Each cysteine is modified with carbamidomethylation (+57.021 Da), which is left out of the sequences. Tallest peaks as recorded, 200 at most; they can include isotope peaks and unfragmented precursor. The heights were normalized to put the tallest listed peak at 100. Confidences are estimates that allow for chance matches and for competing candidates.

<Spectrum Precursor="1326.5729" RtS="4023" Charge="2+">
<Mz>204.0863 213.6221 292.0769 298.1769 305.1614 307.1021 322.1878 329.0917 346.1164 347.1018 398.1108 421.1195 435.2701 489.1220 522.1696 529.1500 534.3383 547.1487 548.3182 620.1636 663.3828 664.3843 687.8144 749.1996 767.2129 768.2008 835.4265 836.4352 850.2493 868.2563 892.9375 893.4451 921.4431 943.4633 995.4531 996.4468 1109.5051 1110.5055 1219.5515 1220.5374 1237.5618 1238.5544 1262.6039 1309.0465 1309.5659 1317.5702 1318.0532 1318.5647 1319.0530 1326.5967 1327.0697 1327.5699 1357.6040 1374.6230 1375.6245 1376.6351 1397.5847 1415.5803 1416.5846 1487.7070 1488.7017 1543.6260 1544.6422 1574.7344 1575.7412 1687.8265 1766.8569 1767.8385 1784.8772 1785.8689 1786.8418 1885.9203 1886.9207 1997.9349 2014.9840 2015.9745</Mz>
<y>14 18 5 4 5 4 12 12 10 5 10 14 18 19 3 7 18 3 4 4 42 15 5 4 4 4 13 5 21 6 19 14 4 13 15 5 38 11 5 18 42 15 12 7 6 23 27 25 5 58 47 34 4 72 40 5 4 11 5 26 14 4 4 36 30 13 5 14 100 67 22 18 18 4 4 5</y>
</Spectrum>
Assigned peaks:
* 322.19 = y2
* 435.27 = y3
* 534.34 = y4
* 663.38 = y5
* 835.43 = y7
* 995.45 = y8
* 1109.51 = y9
* 1237.56 = y10
* 1374.62 = y11
* 687.81 = y11++
* 1487.71 = y12
* 1574.73 = y13
* 1687.83 = y14
* 1784.88 = y15
* 892.94 = y15++
* 1885.92 = y16
* 943.46 = y16++
* 2014.98 = y17
* 347.10 = b3
* 767.21 = b6
* 868.26 = b7
* 1415.58 = b12
* 1543.63 = b13
* 305.16 = y2-NH3
* 1219.55 = y10-H2O
* 1220.54 = y10-NH3
* 1357.60 = y11-NH3
* 1766.86 = y15-H2O
* 1767.84 = y15-NH3
* 1997.93 = y17-NH3
* 329.09 = b3-H2O
* 489.12 = b4-H2O
* 620.16 = b5-H2O
* 749.20 = b6-H2O
* 850.25 = b7-H2O
* 1317.57 = p-H2O++
* 1318.05 = p-NH3++
* 292.08 = internal-CM
* 298.18 = internal-PLS
* 421.12 = internal-CME
* 522.17 = internal-CMET
* 548.32 = internal-PLSLH
* 664.38 = y5 isotope
* 836.44 = y7 isotope
* 893.45 = y15++ isotope
* 1110.51 = y9 isotope
* 1238.55 = y10 isotope
* 1318.56 = p-NH3++ isotope
* 1375.62 = y11 isotope
* 1376.64 = y11 2nd isotope
* 1416.58 = b12 isotope
* 1488.70 = y12 isotope
* 1544.64 = b13 isotope
* 1575.74 = y13 isotope
* 1785.87 = y15 isotope
* 1886.92 = y16 isotope
* 2015.97 = y17 isotope
Candidate peptides:
* EGCCMETPLSLHQNCGDEVLFR [0.99]
Elemental formula: C108H170N32O38S4 | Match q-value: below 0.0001 | Taxon: Dreissena polymorpha | Stretches of unproven order: E1-C3, C4-M5, G16-D17, F21-R22

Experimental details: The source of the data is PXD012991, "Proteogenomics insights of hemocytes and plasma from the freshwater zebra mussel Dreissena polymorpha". The origin of the sample is Dreissena polymorpha. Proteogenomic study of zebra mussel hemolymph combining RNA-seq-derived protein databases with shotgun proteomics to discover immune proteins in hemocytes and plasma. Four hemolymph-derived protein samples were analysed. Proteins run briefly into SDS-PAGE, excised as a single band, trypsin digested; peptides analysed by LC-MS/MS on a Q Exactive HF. Digest: trypsin.